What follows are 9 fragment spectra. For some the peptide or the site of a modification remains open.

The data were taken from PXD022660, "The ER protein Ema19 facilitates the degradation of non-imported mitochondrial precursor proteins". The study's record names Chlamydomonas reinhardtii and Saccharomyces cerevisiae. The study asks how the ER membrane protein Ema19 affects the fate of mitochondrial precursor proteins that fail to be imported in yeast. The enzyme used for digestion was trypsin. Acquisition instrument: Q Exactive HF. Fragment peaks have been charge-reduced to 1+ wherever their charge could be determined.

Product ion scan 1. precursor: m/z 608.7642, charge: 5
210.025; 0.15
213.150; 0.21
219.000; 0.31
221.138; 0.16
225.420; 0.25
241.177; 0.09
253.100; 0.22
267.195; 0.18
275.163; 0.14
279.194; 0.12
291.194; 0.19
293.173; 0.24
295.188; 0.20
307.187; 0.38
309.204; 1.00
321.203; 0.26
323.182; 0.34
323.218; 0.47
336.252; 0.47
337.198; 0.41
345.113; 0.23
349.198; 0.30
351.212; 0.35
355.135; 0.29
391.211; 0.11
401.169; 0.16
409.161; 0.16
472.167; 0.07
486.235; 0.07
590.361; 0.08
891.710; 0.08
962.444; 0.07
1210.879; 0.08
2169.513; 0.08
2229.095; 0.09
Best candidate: no confident match

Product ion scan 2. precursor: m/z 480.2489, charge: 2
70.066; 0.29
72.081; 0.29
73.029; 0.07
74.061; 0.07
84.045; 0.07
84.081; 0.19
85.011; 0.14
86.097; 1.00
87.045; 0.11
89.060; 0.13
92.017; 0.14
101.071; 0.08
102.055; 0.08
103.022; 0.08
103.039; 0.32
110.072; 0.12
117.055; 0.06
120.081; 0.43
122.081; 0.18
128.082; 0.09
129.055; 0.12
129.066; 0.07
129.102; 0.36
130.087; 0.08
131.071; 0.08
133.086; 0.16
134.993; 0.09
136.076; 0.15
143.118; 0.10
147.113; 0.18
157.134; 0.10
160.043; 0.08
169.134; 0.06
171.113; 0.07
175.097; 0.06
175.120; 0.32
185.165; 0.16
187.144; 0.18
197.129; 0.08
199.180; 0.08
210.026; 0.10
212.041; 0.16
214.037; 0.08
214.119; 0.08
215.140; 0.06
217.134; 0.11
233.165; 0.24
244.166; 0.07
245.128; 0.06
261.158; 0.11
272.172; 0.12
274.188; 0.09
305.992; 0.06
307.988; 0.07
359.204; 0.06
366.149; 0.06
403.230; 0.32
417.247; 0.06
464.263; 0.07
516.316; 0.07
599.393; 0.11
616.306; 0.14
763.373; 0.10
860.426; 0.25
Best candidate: VPFQEPSR
Estimated probability: 65%
Also possible: TIGGGGGGAAGGK [5%]
More than one peptide fits the precursor and some of the fragments.
Peak labels (best match): 175.12 [y1], 359.20 [y3], 616.31 [y5], 763.37 [y6], 860.43 [y7], 197.13 [b2], 245.13 [y2-NH3], 169.13 [a2], 70.07 [imm(P)], 72.08 [imm(V)], 84.05 [imm(E-H2O)], 101.07 [imm(Q)], 102.06 [imm(E)], 120.08 [imm(F)]

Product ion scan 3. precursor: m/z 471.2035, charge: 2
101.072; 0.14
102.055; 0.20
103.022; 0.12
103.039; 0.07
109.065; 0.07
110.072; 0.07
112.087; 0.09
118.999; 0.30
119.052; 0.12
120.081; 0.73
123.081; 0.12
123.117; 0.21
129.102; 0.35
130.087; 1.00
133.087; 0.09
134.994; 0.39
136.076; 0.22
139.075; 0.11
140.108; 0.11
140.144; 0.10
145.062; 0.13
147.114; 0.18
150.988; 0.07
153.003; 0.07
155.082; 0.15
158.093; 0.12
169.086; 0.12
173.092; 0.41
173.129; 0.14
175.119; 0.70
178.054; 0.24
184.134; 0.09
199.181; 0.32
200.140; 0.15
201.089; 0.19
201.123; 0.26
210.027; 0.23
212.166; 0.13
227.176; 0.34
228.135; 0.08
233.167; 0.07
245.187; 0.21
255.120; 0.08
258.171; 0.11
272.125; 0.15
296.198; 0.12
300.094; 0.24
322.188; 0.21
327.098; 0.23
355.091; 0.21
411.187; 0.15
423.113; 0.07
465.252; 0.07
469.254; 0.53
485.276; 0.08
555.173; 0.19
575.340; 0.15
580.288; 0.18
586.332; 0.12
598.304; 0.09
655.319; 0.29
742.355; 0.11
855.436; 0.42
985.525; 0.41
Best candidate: not identified

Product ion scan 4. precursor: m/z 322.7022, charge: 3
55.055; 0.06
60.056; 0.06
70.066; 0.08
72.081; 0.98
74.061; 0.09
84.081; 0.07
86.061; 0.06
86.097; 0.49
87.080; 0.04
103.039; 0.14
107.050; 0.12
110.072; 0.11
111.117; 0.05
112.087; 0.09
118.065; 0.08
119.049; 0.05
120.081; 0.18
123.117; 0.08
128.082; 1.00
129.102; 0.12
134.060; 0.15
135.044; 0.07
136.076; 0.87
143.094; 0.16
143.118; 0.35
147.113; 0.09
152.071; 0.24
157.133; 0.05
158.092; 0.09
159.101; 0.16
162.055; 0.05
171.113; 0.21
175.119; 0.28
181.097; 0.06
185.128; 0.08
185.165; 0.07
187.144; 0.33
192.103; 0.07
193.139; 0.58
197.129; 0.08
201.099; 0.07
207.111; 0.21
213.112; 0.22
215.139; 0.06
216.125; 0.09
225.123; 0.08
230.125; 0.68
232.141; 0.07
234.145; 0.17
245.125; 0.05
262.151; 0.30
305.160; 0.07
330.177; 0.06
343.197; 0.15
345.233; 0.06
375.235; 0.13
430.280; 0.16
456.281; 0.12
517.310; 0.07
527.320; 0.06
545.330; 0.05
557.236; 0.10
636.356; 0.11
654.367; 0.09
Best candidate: no reliable match

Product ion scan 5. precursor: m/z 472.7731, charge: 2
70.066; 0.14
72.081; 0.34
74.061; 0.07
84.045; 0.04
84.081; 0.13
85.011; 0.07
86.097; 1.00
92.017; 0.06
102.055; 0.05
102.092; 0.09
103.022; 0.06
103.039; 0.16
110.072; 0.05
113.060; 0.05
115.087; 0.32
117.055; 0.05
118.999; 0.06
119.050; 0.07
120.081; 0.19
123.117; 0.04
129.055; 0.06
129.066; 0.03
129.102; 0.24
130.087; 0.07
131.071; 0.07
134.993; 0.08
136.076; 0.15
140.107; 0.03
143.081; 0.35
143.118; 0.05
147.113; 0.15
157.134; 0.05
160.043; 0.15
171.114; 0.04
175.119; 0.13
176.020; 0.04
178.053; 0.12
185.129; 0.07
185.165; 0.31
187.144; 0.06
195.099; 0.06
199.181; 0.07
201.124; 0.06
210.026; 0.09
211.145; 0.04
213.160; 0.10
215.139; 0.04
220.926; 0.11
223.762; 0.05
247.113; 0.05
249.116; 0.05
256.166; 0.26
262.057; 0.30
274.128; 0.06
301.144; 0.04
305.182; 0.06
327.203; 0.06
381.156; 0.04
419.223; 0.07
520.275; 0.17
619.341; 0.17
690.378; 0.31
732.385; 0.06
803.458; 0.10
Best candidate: unidentified

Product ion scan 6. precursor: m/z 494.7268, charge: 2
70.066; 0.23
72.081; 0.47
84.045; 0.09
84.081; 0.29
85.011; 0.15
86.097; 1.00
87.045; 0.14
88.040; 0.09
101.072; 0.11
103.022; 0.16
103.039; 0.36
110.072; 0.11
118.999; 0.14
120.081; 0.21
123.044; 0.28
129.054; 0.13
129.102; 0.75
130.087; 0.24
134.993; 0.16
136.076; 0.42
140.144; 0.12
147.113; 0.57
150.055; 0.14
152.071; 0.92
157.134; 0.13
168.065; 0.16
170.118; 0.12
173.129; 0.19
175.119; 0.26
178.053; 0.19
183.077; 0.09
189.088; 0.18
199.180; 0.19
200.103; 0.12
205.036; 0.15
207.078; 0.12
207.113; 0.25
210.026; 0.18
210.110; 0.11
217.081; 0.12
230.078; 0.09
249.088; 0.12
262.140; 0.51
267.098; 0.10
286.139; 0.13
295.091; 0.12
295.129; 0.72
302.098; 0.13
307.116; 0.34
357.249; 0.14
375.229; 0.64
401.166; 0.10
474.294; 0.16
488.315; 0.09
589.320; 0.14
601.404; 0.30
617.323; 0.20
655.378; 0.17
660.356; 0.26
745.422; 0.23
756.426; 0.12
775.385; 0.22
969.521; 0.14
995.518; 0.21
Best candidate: unassigned

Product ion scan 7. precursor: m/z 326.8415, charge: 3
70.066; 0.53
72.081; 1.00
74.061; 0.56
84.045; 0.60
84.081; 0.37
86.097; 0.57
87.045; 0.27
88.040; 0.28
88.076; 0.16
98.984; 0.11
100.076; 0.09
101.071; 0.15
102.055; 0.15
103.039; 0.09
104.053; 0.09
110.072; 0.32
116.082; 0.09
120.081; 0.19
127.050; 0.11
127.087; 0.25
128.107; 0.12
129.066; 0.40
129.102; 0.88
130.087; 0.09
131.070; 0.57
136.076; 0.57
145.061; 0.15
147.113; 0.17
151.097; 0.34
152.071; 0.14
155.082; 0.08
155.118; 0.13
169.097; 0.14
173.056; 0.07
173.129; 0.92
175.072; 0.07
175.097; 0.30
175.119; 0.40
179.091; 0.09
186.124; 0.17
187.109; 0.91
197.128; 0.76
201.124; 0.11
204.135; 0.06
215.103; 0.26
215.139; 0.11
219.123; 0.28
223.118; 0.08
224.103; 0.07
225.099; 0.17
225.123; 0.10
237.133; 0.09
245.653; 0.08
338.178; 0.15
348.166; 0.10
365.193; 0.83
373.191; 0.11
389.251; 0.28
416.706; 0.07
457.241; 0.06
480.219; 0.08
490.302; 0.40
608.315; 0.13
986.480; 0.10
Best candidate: unknown

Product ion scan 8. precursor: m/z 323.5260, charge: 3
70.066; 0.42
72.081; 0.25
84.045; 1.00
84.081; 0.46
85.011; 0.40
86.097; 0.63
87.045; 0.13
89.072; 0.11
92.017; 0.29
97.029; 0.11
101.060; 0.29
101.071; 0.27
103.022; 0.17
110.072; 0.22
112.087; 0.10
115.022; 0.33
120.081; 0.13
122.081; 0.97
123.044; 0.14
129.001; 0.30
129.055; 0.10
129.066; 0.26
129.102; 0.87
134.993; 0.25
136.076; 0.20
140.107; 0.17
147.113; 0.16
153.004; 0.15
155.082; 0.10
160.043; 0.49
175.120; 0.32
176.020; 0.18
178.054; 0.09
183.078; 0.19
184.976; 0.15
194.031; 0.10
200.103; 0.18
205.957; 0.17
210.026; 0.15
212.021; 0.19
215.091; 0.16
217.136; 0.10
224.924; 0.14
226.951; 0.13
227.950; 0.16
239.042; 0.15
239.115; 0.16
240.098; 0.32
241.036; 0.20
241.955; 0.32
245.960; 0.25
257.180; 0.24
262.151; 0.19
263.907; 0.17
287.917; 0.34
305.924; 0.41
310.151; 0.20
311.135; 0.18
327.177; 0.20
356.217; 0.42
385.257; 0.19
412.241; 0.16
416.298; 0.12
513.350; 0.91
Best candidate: QQAQPLRK
Estimated probability: 50%
Peak labels: 147.11 [y1], 416.30 [y3], 513.35 [y4], 257.18 [y4²⁺], 129.10 [y1-H2O], 412.24 [y7-NH3²⁺], 239.12 [b2-H2O], 240.10 [b2-NH3], 310.15 [b3-H2O], 311.14 [b3-NH3], 101.07 [a1], 70.07 [imm(P)], 84.05 [imm(Q-NH3)], 84.08 [imm(K-NH3)], 86.10 [imm(L/I)], 112.09 [imm(R-NH3)]

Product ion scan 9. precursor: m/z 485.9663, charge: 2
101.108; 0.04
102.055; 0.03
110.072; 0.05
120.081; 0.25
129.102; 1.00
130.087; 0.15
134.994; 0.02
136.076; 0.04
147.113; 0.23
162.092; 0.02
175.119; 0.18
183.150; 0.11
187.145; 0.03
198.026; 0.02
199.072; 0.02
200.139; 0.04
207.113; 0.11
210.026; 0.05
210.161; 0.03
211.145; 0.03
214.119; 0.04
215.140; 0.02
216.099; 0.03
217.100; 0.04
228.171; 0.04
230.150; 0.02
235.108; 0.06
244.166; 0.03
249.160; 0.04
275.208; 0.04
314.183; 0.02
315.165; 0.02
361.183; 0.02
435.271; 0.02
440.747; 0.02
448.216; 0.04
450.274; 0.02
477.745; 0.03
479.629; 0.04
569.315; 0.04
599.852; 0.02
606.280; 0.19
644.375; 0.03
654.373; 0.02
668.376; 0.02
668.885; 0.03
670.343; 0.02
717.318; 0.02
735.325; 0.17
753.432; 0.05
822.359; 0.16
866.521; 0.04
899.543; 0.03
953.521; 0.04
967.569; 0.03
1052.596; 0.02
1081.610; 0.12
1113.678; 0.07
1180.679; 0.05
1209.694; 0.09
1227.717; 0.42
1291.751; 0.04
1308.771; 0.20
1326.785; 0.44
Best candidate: no confident match